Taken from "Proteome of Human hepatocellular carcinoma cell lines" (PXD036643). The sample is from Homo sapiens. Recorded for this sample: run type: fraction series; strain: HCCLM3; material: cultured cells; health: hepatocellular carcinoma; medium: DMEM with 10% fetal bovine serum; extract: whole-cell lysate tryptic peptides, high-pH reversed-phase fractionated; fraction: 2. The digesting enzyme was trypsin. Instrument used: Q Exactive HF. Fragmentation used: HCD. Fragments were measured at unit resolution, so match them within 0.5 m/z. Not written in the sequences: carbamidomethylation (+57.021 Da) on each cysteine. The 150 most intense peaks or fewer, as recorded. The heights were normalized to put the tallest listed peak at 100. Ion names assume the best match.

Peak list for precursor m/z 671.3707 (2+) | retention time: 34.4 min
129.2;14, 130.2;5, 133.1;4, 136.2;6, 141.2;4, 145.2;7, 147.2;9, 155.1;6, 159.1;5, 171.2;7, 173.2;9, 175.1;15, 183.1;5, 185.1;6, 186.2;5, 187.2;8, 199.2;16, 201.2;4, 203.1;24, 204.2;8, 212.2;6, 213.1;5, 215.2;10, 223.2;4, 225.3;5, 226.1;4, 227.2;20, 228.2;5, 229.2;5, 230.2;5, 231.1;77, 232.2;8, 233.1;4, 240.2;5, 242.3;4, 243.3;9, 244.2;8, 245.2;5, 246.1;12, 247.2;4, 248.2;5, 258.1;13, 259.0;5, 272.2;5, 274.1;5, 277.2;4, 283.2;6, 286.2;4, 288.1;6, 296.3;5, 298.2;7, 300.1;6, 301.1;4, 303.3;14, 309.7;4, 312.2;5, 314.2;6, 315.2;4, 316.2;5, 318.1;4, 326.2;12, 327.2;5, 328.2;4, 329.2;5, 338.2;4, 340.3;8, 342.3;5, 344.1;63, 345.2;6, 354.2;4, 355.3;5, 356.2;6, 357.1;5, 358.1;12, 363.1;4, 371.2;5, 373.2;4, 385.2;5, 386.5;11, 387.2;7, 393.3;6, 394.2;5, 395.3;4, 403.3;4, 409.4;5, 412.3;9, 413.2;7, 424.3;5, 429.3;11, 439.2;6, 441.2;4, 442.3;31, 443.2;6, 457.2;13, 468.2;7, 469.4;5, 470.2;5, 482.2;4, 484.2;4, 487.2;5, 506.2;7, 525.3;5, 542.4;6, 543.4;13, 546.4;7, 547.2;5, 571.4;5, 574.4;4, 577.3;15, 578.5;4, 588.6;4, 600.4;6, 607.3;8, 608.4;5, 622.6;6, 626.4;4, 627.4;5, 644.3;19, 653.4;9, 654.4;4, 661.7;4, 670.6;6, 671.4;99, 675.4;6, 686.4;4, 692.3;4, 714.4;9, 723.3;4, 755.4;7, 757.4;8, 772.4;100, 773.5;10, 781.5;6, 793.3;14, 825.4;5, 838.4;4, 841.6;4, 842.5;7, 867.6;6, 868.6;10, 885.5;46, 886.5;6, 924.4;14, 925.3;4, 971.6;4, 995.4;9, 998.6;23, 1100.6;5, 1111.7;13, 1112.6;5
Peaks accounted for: 147.2 -> y1; 303.3 -> y2; 546.4 -> y4; 675.4 -> y5; 772.4 -> y6; 885.5 -> y7; 998.6 -> y8; 1111.7 -> y9; 231.1 -> b2; 344.1 -> b3; 457.2 -> b4; 924.4 -> b8; 129.2 -> y1-H2O; 286.2 -> y2-NH3; 755.4 -> y6-NH3; 326.2 -> b3-H2O; 439.2 -> b4-H2O; 203.1 -> a2; 316.2 -> a3; 429.3 -> a4; 773.5 -> y6+i; 886.5 -> y7+i; 925.3 -> b8+i; 1112.6 -> y9+i
Call: TELILPEQDRK
Confidence: 99%
Modified residues: none | Formula: C58H100N16O20 | Monoisotopic mass: 1340.7300 Da | Intensity explained: 35% | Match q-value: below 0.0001 | Source protein: Protein AHNAK2 (AHNAK2, Q8IVF2) | Residues: 5770-5780 | Species: Homo sapiens | Residues whose order the peaks leave open: T1-E2